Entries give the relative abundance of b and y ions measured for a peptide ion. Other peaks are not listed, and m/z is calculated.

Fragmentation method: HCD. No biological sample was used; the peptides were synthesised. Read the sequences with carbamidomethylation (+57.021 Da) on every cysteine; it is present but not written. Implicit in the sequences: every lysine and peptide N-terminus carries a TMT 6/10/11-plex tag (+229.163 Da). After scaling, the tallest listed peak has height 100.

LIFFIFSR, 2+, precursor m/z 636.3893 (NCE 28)
175.119 100 y1
262.151 5 y2
343.254 55 b1
409.219 4 y3
456.338 34 b2
603.407 25 b3
669.372 11 y5
750.475 42 b4
816.440 33 y6
863.559 52 b5
929.524 57 y7
1010.628 21 b6
1097.660 19 b7

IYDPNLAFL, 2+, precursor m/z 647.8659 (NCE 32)
132.102 2 y1
279.170 33 y2
343.254 3 b1
350.207 1 y3
506.318 4 b2
621.345 49 b3
718.397 11 b4
832.440 100 b5
945.524 20 b6
1016.561 30 b7

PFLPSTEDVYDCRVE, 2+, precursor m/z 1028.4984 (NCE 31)
327.223 1 b1
403.230 2 y3
474.291 50 b2
563.261 100 y4
587.375 82 b3
678.288 3 y5
684.428 2 b4
735.314 1 y12 2+
771.460 3 b5
841.351 2 y6
872.508 2 b6
905.438 13 b13 2+
940.419 25 y7
954.972 7 b14 2+
1001.551 4 b7
1055.446 5 y8
1116.578 15 b8
1184.489 1 y9
1215.646 5 b9
1372.568 1 y11
1378.709 1 b10
1469.621 18 y12
1493.736 8 b11
1582.705 2 y13

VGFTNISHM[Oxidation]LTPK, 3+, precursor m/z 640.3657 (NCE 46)
237.168 2 y2 2+
329.239 17 b1
376.276 34 y1
386.260 22 b2
473.328 100 y2
533.328 29 b3
543.301 2 b8 2+
574.376 15 y3
634.376 23 b4
687.460 7 y4
748.419 71 b5
834.496 4 y5
861.503 16 b6
948.535 18 b7

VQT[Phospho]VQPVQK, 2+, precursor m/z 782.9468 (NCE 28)
329.239 38 b1
376.276 37 y1
457.297 37 b2
504.334 24 y2
603.403 3 y3
638.311 2 b3
700.456 100 y4
737.380 7 b4
828.514 41 y5
865.438 38 b5
927.582 46 y6
1061.559 4 b7
1108.596 2 y7
1189.618 3 b8

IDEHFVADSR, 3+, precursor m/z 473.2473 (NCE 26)
175.119 2 y1
262.151 94 y2
343.254 1 b1
347.680 3 y6 2+
362.695 100 b4 2+
377.178 5 y3
416.209 8 y7 2+
436.229 61 b5 2+
448.215 37 y4
458.281 51 b2
480.730 31 y8 2+
485.763 22 b6 2+
521.282 9 b7 2+
547.283 58 y5
578.795 85 b8 2+
587.324 45 b3
622.311 1 b9 2+
694.352 43 y6
724.383 29 b4
871.451 1 b5

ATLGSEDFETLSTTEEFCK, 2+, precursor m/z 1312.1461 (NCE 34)
301.207 44 b1
376.276 46 y1
402.255 52 b2
515.339 44 b3
536.306 44 y2
572.361 30 b4
659.393 20 b5
683.375 52 y3
788.435 29 b6
812.417 34 y4
903.462 100 b7
941.460 19 y5
1042.508 25 y6
1050.531 18 b8
1143.555 26 y7
1179.573 37 b9
1230.587 57 y8
1280.621 26 b10
1343.671 22 y9
1393.705 21 b11
1444.719 26 y10
1480.737 9 b12
1573.762 9 y11
1581.785 3 b13
1720.830 14 y12
1835.857 3 y13

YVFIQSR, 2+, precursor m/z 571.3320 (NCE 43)
175.119 100 y1
262.151 22 y2
390.210 16 y3
393.234 81 b1
492.302 100 b2
503.294 11 y4
639.370 92 b3
650.362 15 y5
749.430 17 y6
752.454 18 b4
880.513 4 b5